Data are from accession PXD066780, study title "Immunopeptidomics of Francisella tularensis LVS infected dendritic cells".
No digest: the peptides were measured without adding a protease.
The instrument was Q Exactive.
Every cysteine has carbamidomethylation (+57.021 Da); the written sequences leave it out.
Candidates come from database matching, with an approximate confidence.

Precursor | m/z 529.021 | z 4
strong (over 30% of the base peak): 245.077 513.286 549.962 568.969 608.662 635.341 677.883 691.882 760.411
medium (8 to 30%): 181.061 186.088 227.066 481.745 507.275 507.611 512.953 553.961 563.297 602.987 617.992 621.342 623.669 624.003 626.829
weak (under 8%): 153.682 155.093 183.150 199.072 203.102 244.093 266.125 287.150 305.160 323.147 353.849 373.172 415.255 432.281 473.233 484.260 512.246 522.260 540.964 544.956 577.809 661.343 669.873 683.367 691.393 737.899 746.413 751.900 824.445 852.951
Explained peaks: 373.172 -> b3 +KED; 481.745 -> b7++; 353.849 -> b8+++ +P; 635.341 -> b10++ +PI; 691.882 -> b11++ +I; 760.411 -> b12++ +H; 507.275 -> b12+++; 824.445 -> b13++ +Q; 549.962 -> b13+++; 852.951 -> b14++ +G; 568.969 -> b14+++; 617.992 -> b15+++ +F; 244.093 -> y2-H2O; 245.077 -> y2-NH3; 512.246 -> b4-NH3; 473.233 -> b7-NH3++; 626.829 -> b10-NH3++; 683.367 -> b11-NH3++; 751.900 -> b12-NH3++; 186.088 -> internal QG; 266.125 -> internal HQ; 323.147 -> internal HQG
Putative IDs: {"KEDRRYNPPIIHQGFQD": "almost certain, 99%"}
Mods: none
Chemical formula: C93H141N29O28
Monoisotopic mass: 2112.0501 Da
Bonds covered: 9 of 16
Protein: C-C motif chemokine 6 (Ccl6, P27784)
Precursor neutral mass: 2112.055 Da
Residues the ladder does not order: K1-D3, R4-N7, P9-I10, Q16-D17